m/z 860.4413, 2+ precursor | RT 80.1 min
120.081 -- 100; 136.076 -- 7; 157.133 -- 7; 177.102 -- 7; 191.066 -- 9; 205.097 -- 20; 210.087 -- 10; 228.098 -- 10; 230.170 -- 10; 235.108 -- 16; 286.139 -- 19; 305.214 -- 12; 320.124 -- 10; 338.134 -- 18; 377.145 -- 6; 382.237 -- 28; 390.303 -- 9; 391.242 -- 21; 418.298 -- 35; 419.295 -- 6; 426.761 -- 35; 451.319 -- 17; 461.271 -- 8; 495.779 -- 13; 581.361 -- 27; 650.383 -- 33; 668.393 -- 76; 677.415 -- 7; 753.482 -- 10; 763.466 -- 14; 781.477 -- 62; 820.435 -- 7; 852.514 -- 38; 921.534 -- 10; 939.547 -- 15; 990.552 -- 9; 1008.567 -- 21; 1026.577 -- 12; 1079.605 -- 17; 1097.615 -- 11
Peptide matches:
#1 [TMTpro]-LYSIASSAIGDFGD, probability 0.99
PTMs: a TMTpro tag on the N-terminus | Molecular formula: C71[13C]7H119N15[15N]2O26 | Precursor mass error: -0.4 ppm | Share of listed intensity explained: 75% | Bonds covered: 10 of 13 | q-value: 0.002 | Observed mass: 1718.868 Da | Peptide ends: one end was not made by the enzyme
Interpreted peaks: 120.08 (Imm-F); 668.39 (b3); 781.48 (b4); 852.51 (b5); 418.30 (b1); 650.38 (b3-H2O); 581.36 (b2); 1008.57 (b7-H2O); 205.10 (int(FG)); 286.14 (int(IGD)); 338.13 (y3); 1079.61 (b8-H2O); 939.55 (b6); 763.47 (b4-H2O); 1026.58 (b7); 305.21 (tag ion); 1097.62 (b8); 753.48 (a4); 320.12 (y3-H2O); 921.53 (b6-H2O); 390.30 (a1); 191.07 (y2); 136.08 (Imm-Y); 177.10 (int(FG-CO)); 377.15 (int(GDFG))

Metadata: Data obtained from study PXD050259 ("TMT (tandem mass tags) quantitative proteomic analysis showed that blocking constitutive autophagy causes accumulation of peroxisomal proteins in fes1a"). Organism: Arabidopsis thaliana. Sample conditions: material: seedlings; medium: MS solid medium. The protease used was trypsin. Acquisition details: instrument Q Exactive HF, fragmentation HCD.